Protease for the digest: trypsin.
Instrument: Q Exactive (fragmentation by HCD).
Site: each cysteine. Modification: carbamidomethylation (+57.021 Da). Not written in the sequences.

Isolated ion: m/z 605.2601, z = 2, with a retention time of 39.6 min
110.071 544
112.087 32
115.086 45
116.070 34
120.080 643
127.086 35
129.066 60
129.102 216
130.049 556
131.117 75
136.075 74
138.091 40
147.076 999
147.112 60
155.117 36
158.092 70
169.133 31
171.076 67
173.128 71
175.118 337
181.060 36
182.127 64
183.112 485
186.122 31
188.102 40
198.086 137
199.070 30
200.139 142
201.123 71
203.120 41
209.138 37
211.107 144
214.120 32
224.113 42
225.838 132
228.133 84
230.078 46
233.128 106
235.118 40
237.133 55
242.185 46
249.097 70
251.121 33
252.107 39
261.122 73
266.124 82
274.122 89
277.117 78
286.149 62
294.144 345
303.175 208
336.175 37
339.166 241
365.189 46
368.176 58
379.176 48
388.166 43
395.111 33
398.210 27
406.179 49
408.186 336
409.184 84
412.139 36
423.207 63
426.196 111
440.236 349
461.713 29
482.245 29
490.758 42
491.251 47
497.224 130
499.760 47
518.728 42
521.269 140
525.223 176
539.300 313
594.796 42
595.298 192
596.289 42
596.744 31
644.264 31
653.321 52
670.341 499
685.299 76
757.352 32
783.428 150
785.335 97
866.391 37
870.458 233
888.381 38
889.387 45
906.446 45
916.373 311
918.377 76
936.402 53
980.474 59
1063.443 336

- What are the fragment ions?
  147.076 y1, 120.080 immonium F, 130.049 y1-NH3, 110.071 immonium H, 294.144 y2, 1063.443 b8, 916.373 b7, 525.223 b4, 497.224 a4, 785.335 b6, 274.122 b2, 277.117 y2-NH3, 685.299 y5, 136.075 immonium Y, 129.066 y1-H2O, 936.402 y7, 388.166 b3, 888.381 a7, 412.139 int(CNH), 596.744 precursor-NH3++

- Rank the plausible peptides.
  ICNHPYMFQ - near certain, 98%

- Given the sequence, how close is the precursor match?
  The mass error is -4.2 ppm, as the calculated m/z is 605.2626.

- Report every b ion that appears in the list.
  b2, b3, b4, b6, b7 and b8.